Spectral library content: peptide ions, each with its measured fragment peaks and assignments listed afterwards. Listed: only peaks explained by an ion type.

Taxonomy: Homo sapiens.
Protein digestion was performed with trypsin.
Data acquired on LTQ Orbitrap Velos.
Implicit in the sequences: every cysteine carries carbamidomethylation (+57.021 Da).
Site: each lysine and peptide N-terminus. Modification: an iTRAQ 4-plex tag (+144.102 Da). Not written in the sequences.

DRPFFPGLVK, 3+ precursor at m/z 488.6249
120.081	67	imm F
145.108	31	tag ion
155.082	27	PG internal
268.166	15	PGL internal
274.188	8	y1-NH3
291.215	100	y1
329.225	21	y5^2
330.683	15	b4^2
390.284	75	y2
399.210	11	b2-NH3
402.248	7	y9^3
404.217	43	b5^2
416.238	15	b2
452.743	15	b6^2
481.254	42	b7^2
503.368	32	y3
537.797	13	b8^2
560.390	97	y4
587.327	9	b9^2
602.870	11	y9^2
643.332	21	b4-NH3
657.442	70	y5
779.433	46	a5
790.397	7	b5-NH3
807.428	39	b5
961.504	14	b7
Match confidence: 99%